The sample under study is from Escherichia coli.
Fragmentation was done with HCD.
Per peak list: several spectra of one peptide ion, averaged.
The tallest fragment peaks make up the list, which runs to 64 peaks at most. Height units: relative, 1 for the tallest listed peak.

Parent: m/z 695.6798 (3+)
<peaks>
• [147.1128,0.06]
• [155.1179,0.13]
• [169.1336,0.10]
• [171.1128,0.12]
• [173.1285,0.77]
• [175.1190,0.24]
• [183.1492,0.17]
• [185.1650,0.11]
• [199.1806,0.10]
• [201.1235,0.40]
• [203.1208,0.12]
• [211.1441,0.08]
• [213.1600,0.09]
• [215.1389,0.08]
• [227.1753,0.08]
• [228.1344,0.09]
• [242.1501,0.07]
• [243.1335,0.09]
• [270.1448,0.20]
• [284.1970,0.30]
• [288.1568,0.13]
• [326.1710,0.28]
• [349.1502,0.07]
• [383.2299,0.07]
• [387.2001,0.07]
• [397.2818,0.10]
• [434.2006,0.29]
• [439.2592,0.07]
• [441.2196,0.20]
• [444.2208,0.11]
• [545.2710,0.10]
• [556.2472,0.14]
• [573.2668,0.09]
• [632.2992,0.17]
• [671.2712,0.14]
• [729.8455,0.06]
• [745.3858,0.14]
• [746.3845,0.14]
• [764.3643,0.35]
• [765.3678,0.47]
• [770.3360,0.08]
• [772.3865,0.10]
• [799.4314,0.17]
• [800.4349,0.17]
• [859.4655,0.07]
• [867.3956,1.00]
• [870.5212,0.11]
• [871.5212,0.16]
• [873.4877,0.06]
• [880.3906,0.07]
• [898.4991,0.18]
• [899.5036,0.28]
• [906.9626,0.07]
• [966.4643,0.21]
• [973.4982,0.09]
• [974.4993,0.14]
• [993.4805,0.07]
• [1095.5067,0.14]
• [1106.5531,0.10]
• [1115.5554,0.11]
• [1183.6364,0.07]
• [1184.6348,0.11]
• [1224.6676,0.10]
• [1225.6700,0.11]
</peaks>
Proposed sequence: SLSLQSFNLEVPVDDHER
P(correct): 99%
Theoretical neutral mass: 2084.0174 Da
Intensity explained: 48%
Cleavages seen: 10 of 17
Protein: Phosphate acetyltransferase (pta, P0A9M8)
Protein positions: 340-357
Species: Escherichia coli
Residues whose order the peaks leave open: S1-L2, L4-L9, H16-E17
Matched peaks: a2 at 173.1285; y1 at 175.1190; b2 at 201.1235; internal LE-CO at 215.1389; internal NL at 228.1344; internal LQ at 242.1501; internal LE at 243.1335; b3-H2O at 270.1448; b3 at 288.1568; internal EVP at 326.1710; internal SFN at 349.1502; b4-H2O at 383.2299; y7^2+ at 434.2006; internal LEVP at 439.2592; y3 at 441.2196; y4 at 556.2472; y5 at 671.2712; b7-H2O at 745.3858; y6 at 770.3360; y7 at 867.3956; y8 at 966.4643; b9-NH3 at 973.4982; y9 at 1095.5067